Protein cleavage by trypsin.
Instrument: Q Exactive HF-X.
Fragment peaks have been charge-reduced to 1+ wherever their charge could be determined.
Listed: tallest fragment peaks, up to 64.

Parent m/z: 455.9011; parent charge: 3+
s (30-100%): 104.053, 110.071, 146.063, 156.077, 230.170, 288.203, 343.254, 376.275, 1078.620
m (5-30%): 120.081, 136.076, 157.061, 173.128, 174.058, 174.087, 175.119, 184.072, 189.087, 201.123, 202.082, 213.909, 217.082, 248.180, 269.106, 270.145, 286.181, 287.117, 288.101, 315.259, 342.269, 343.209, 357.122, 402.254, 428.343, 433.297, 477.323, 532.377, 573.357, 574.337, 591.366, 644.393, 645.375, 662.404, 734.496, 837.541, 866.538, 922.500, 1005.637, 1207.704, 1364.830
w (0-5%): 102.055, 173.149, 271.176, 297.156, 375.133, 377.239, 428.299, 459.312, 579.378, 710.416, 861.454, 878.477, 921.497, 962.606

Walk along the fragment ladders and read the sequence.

The neutral mass of the precursor (m/z 455.9011, 3+) is 1364.681 Da.

y series from the C-terminal end, starting value H2O + H+ (19.018):
y1 376.275: +357.257 = K(+229.16)
y2 477.323: +101.048 = T
y3 591.366: +114.043 = N
y4 662.404: +71.038 = A
y6 878.477: +216.073 = a gap that fits D + T, or E + S (order open)
Step from the final y ion to the whole peptide (MH+): 487.21 = unidentified residues

We read the b series from the N-terminus, starting from a proton (1.007):
b1 174.058: +173.051 = M with the terminal +42.01
b2 288.101: +114.043 = N
b3 375.133: +87.032 = S

Across the two ladders, b 375.133 to the complement of y 878.477: 113.09 = L/I

Sequence with mass gaps: [Acetyl]-MNSL<216.073>ANTK[TMT6plex]. L is written for L/I.

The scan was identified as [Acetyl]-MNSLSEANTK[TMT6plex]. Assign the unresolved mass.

SE weighs 216.075, for the gap of 216.073.
The whole peptide comes to 1364.681 Da, against 1364.681 measured.

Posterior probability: 99%
Annotation: y1 = 376.275; y2 = 477.323; y3 = 591.366; y4 = 662.404; y6 = 878.477; b1 = 174.058; b2 = 288.101; b3 = 375.133; y2-H2O = 459.312; y3-H2O = 573.357; y3-NH3 = 574.337; y4-H2O = 644.393; y4-NH3 = 645.375; y6-NH3 = 861.454; b3-H2O = 357.122; a1 = 146.063; imm E = 102.055; imm M = 104.053; tag ion = 230.170